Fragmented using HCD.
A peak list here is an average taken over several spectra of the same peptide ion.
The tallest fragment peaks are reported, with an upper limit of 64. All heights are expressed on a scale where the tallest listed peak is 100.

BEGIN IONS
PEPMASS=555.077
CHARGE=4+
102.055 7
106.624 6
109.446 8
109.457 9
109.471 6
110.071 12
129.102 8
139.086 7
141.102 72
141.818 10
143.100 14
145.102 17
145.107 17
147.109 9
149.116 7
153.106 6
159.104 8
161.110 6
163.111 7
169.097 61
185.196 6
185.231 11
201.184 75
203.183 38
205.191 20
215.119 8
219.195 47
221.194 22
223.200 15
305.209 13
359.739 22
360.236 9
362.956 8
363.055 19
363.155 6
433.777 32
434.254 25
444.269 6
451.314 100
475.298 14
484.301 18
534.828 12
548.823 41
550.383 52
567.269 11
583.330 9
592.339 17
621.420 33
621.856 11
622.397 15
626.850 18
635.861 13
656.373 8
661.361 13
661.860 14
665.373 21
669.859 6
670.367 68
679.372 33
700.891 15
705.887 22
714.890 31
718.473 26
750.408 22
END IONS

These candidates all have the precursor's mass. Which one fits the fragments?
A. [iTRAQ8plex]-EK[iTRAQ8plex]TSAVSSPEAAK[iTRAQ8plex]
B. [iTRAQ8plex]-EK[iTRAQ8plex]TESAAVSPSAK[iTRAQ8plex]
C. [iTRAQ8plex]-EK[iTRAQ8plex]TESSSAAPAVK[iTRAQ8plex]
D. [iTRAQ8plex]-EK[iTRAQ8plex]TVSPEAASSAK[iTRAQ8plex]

C; [iTRAQ8plex]-EK[iTRAQ8plex]TESSSAAPAVK[iTRAQ8plex]. Matching the b and y ions to the spectrum gives 5 for A, 7 for B, 14 for C and 5 for D.

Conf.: 99%
Fragment ions: 102.055 (immonium E) | 141.102 (AP-CO internal) | 169.097 (AP internal) | 305.209 (tag ion) | 359.739 (y4++) | 360.236 (y4++ M+1) | 433.777 (b2++) | 434.254 (b1) | 451.314 (y1) | 475.298 (b3-H2O++) | 484.301 (b3++) | 548.823 (b4++) | 550.383 (y2) | 583.330 (b5-H2O++) | 592.339 (b5++) | 621.420 (y3) | 626.850 (b6-H2O++) | 635.861 (b6++) | 670.367 (b7-H2O++) | 679.372 (b7++) | 705.887 (b8-H2O++) | 714.890 (b8++) | 718.473 (y4) | 750.408 (b9++)